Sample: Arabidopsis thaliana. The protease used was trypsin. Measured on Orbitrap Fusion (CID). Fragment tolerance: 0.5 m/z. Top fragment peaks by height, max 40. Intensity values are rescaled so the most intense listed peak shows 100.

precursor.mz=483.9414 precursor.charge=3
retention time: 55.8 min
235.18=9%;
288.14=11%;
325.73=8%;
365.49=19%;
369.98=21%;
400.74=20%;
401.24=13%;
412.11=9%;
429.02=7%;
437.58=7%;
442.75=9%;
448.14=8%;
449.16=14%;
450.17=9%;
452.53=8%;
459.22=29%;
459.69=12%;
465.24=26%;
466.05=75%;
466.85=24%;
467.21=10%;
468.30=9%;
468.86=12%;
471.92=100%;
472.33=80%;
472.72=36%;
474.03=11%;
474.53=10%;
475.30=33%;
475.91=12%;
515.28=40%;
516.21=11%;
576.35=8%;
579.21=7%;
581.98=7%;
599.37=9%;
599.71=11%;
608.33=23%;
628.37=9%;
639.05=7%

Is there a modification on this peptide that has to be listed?
No, there is none to report.

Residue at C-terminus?
R, that is, arginine.

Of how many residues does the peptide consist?
Residue count: 13.

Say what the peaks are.
b2	235.18
y2	288.14
b6++	325.73
y6++	365.49
y7++	400.74
y3	401.24
y4	515.28
y4 M+1	516.21
b11++	581.98
y11++	608.33
y5	628.37

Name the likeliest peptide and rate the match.
AYTQSVATLNLLR, near certain, 99%